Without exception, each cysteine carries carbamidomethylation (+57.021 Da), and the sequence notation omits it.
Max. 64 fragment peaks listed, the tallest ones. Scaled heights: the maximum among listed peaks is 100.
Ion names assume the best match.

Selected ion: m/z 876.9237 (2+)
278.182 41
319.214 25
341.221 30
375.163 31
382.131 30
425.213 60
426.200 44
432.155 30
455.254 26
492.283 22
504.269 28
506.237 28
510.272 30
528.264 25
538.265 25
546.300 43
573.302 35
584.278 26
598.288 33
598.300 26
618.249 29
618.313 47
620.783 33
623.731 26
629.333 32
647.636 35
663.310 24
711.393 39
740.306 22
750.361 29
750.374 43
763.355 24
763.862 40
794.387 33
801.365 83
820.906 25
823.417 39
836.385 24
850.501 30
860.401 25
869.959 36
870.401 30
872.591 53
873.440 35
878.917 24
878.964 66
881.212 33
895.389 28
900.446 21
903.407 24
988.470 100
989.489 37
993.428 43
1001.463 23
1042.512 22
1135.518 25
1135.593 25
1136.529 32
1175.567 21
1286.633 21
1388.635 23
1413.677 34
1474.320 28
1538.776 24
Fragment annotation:
* 988.470 = y8
* 425.213 = y3
* 618.313 = b5
* 763.862 = y12++ M+1
* 873.440 = y7
* 1136.529 = y9 M+1
* 341.221 = b3
* 455.254 = b4
* 1135.518 = y9
* 763.355 = y12++
Peptide call: LNINYFDYLATSYR [99%]
PTMs: none; Monoisotopic mass: 1751.8519 Da; Matched intensity: 20%; Bonds covered: 7 of 13; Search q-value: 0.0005; Observed mass: 1751.833 Da

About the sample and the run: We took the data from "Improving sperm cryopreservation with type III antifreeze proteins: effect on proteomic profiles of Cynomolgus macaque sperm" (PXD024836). The sample: organism: Macaca fascicularis; material: sperm. Proteins were proteolysed with trypsin. The mass spectrometer used for acquisition was timsTOF Pro.